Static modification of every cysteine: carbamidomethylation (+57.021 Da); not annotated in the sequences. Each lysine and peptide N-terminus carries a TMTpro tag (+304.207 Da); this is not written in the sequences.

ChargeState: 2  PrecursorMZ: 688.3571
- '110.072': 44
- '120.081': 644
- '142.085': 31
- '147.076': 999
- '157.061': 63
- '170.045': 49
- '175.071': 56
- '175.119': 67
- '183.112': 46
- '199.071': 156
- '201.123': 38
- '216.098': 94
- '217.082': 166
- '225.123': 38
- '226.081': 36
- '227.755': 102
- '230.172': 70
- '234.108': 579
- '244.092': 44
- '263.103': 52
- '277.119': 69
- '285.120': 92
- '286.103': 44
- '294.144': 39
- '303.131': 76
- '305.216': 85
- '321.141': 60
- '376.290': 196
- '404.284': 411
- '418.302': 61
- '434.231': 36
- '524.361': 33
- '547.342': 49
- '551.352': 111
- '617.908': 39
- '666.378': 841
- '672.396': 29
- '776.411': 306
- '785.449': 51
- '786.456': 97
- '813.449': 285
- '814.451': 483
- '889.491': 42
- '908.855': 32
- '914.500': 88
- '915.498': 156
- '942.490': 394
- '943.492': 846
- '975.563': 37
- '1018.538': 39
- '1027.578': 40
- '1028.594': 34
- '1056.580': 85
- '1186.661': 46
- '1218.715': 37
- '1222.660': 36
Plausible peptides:
  VFDFELSSQ, probability 99%
PTMs: only the fixed ones | Formula: C57[13C]7H95N11[15N]2O20 | Calculated mass: 1374.6992 Da | Error: +0.3 ppm | Explained intensity: 62% | Source protein: Aldo-keto reductase family 1 member B1 (AKR1B1, P15121) | Position in protein: 276-284 | Taxon: Homo sapiens | Measured neutral mass: 1374.700 Da | Order not shown by the fragments: none
Interpreted peaks: 147.076 y1+; 666.378 b3+; 120.081 immonium F; 234.108 y2+; 404.284 b1+; 942.490 b5+; 813.449 b4+; 376.290 a1+; 217.082 y2-NH3+; 551.352 b2+; 216.098 y2-H2O+; 914.500 a5+; 305.216 whole tag; 303.131 y3-H2O+; 277.119 FE internal; 157.061 SS-H2O internal; 321.141 y3+; 175.071 SS internal; 263.103 FD internal; 785.449 a4+; 183.112 LS-H2O internal; 201.123 LS internal

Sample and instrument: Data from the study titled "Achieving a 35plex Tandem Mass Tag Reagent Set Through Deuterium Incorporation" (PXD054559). organism=Homo sapiens. Experimental condition: material: cells. The protein sample was treated with trypsin for digestion. Note that fragmentation was by HCD.